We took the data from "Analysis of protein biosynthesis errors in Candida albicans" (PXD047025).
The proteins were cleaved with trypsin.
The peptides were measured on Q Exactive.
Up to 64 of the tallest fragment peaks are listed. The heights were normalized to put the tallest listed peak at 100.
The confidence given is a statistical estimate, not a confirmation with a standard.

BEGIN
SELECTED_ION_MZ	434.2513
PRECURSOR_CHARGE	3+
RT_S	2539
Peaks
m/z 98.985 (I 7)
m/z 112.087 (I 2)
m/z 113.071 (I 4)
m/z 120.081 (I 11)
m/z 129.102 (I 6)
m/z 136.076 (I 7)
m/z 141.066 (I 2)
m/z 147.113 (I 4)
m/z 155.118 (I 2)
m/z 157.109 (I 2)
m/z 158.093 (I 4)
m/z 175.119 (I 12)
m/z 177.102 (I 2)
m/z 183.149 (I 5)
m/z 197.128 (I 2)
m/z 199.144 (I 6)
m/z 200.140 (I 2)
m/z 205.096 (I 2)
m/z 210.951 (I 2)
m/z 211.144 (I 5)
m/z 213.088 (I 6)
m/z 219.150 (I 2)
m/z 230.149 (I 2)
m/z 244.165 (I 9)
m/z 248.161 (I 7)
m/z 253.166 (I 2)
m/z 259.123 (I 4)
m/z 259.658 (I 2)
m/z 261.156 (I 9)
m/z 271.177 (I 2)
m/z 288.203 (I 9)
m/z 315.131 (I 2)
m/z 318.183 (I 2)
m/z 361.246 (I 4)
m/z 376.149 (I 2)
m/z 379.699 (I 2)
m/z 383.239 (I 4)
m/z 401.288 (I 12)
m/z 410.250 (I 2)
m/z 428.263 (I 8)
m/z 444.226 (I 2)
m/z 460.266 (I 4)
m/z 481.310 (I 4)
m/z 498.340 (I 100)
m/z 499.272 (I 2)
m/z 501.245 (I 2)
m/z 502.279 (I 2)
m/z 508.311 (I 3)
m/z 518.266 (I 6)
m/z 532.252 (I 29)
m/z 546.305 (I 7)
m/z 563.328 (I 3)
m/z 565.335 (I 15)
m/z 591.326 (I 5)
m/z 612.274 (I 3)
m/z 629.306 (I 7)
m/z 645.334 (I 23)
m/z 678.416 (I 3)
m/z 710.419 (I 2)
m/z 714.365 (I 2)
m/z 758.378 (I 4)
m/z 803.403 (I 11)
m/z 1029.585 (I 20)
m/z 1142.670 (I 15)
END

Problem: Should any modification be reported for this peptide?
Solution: Yes - carbamidomethylation on the N-terminus.

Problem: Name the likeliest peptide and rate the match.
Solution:
- [+57.0215]-TIRYPDPLIR, probable, 85%

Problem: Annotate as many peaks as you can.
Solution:
112.09	Imm-R-17
136.08	Imm-Y
157.11	y1-18
158.09	y1-17
175.12	y1
183.15	int. PL-28
211.14	int. PL
213.09	int. PD
244.17	a2
271.18	y2-17
288.20	y2
376.15	int. YPD
401.29	y3
410.25	b3-18
428.26	b3
481.31	y4-17
498.34	y4
532.25	int. RYPD
563.33	y9-17^2
591.33	b4
710.42	y6
803.40	b6
1029.59	y8
1142.67	y9

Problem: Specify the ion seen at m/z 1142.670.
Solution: m/z 1142.670 is due to y9, that is, the last 9 residues (IRYPDPLIR), charge 1+.

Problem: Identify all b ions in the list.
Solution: b3, b4 and b6.

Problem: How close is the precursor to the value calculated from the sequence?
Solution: The error is +1.7 ppm relative to the theoretical m/z of 434.2506.

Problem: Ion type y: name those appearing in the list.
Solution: y1, y2, y3, y4, y6, y8 and y9.